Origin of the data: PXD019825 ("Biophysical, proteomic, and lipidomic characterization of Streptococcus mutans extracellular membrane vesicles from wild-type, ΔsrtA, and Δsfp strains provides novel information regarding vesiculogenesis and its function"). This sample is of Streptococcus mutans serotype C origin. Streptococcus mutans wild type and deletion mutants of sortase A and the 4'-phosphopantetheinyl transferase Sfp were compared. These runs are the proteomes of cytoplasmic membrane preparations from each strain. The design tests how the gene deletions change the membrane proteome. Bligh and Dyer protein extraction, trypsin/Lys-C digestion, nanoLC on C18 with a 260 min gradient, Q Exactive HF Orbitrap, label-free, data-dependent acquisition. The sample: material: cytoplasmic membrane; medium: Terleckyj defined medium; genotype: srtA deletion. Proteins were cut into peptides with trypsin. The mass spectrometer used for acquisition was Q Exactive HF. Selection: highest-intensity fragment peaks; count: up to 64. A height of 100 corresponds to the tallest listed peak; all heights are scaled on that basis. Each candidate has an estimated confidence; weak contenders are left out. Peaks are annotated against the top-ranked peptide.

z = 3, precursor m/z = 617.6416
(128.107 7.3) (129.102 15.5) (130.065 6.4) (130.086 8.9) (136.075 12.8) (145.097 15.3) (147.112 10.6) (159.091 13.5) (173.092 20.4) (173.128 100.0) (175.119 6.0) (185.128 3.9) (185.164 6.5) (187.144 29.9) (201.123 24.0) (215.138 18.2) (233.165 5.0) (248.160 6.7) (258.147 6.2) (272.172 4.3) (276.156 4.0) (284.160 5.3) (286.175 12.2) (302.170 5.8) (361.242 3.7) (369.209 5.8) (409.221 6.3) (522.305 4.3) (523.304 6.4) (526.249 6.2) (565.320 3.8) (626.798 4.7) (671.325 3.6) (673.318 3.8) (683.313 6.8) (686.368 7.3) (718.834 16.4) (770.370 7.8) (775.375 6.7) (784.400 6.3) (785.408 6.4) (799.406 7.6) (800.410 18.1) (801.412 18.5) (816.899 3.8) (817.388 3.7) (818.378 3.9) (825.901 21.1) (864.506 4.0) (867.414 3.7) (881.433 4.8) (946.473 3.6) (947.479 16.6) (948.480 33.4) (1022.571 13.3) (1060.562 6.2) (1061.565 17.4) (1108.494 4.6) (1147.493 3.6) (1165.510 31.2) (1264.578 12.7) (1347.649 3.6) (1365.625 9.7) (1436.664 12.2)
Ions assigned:
mz,ion
147.112,y(1) +K
1365.625,y(11)
683.313,y(11)^2+
129.102,y(1)-H2O
130.086,y(1)-NH3
Top candidate: KMLINNM(ox)QLFEDNPK - 60%